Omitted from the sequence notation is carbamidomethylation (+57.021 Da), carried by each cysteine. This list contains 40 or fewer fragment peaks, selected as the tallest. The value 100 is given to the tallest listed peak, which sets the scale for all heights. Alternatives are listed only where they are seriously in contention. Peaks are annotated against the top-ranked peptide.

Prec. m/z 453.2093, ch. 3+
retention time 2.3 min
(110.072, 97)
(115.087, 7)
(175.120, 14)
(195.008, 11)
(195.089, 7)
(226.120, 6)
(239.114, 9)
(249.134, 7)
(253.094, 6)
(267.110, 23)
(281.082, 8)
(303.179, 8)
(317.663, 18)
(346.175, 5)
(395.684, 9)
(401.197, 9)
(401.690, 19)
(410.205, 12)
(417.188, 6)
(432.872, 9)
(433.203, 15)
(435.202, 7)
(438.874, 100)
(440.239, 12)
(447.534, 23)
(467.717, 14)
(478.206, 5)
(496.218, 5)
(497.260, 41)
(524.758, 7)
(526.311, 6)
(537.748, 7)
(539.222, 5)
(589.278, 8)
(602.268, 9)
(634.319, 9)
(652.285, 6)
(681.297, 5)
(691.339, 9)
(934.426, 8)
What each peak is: 175.120 [y(1)+] | 303.179 [y(2)+] | 440.239 [y(3)+] | 497.260 [y(4)+] | 249.134 [y(4)++] | 634.319 [y(5)+] | 317.663 [y(5)++] | 691.339 [y(6)+] | 346.175 [y(6)++] | 410.205 [y(7)++] | 934.426 [y(8)+] | 467.717 [y(8)++] | 267.110 [b(2)+] | 539.222 [b(4)+] | 401.690 [y(7)-NH3++] | 537.748 [y(9)-NH3++] | 602.268 [y(10)-NH3++] | 239.114 [a(2)+] | 447.534 [parent-NH3+++] | 195.089 [int. GH] | 110.072 [imm(H)]
Match: HER[+0.9840]DQGHGHQR (prob. 70%); else HERDQGHGHQR selected as M+1 (prob. 20%); else HERDQ[+0.9840]GHGHQR (prob. 5%)
Protein match: Kininogen-1 (KNG1, P01042) | Protein positions: 447-457 | Precursor neutral mass: 1356.606 Da

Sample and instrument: The sample under study is from Homo sapiens. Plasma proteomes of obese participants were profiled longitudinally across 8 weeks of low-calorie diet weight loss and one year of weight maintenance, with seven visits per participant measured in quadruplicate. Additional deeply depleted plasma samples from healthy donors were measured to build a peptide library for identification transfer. Experimental condition: material: blood plasma. Digestion enzyme: trypsin. Spectra were acquired by HCD fragmentation.